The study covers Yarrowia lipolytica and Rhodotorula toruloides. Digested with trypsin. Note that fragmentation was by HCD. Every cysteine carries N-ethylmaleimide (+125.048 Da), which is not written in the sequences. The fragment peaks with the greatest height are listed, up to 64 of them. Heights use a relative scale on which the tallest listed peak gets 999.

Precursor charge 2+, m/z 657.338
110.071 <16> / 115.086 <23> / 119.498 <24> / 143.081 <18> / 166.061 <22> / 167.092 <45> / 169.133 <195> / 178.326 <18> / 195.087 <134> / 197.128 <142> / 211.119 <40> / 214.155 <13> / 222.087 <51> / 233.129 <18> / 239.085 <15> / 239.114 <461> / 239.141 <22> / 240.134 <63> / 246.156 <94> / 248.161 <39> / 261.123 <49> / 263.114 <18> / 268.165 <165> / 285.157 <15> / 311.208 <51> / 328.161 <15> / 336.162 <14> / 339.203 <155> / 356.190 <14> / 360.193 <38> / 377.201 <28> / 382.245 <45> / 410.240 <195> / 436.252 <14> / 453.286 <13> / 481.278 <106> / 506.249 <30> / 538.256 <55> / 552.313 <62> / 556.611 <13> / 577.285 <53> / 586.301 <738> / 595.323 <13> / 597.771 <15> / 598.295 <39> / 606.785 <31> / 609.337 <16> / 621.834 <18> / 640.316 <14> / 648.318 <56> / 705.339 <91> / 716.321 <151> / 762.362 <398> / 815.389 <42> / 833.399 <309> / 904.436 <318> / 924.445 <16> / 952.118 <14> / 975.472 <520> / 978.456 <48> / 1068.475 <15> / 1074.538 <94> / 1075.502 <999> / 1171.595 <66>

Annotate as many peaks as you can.
248.16,y2
377.20,y3
506.25,y4
577.29,y5
648.32,y6
705.34,y7
762.36,y8
833.40,y9
904.44,y10
975.47,y11
1074.54,y12
1171.60,y13
586.30,y13++
143.08,b2
240.13,b3
339.20,b4
410.24,b5
481.28,b6
552.31,b7
609.34,b8
815.39,y9-H2O
115.09,a2
311.21,a4
382.25,a5
169.13,int(PV-CO)
197.13,int(PV)
268.17,int(APV)

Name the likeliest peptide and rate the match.
AAPVAAAGGAAEETK (confidence 0.99)